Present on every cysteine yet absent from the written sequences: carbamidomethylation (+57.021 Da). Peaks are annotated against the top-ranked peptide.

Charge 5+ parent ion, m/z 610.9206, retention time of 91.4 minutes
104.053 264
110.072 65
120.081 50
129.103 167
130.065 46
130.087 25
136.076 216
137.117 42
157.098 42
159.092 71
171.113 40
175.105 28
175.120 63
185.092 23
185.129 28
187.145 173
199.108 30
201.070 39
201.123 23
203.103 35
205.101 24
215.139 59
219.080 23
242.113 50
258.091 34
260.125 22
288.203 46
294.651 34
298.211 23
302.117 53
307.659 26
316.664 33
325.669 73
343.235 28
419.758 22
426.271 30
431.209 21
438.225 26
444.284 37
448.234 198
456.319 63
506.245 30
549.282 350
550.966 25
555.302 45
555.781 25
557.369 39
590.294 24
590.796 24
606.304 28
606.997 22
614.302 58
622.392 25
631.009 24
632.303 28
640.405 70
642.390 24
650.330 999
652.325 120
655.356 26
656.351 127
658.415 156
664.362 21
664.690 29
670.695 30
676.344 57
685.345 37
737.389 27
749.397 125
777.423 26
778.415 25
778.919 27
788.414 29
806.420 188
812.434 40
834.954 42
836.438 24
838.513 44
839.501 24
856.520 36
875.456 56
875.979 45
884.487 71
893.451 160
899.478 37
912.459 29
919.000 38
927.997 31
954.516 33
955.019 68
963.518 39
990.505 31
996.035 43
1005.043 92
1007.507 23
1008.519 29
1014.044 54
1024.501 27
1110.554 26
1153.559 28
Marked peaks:
175.12,y1 +R
288.20,y2 +L
448.23,y3 +C
549.28,y4 +T
650.33,y5 +T
325.67,y5^2
749.40,y6 +V
806.42,y7 +G
893.45,y8 +S
1024.50,y9 +M
215.14,b2 +TL
343.24,b3 +K
456.32,b4 +L
557.37,b5 +T
658.42,b6 +T
856.52,b8 +PT
778.42,b14^2
834.95,b15^2 +L
884.49,b16^2 +V
928.00,b17^2 +S
963.52,b18^2 +A
1014.04,b19^2 +T
431.21,y3-NH3
316.66,y5-H2O^2
788.41,y7-H2O
438.23,y8-H2O^2
640.41,b6-H2O
419.76,b8-H2O^2
875.98,b16-NH3^2
919.00,b17-H2O^2
954.52,b18-H2O^2
1005.04,b19-H2O^2
187.15,a2
129.10,int GV-CO
157.10,int GV
171.11,int TP-CO
185.09,int TT-H2O
199.11,int TP
201.07,int MS-H2O
201.12,int VT
203.10,int TT
219.08,int MS
242.11,int SAT-H2O
260.13,int SAT
444.28,int KLTT
104.05,imm(M)
110.07,imm(H)
136.08,imm(Y)
778.92,b14^2 13C
955.02,b18-H2O^2 13C
Best hit: TLKLTTPTYGDLNHLVSATMSGVTTCLR
How sure: 99%
Formula: C131H220N36O43S2
Precursor error: +2.9 ppm
Explained intensity: 72%
Backbone bonds with an ion: 20 of 27
Precursor neutral mass: 3049.567 Da
Order not shown by the fragments: T1-L2, P7-T8, Y9-H14

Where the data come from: Sample: Homo sapiens. Experimental condition: extract: whole proteome; method: triplex SILAC (light/medium/heavy), basic reversed-phase fractionation, Q Exactive; silac mix: light DMSO, medium lenalidomide 1 uM, heavy lenalidomide 10 uM; fraction: 11. The digesting enzyme was trypsin. Fragmentation | HCD.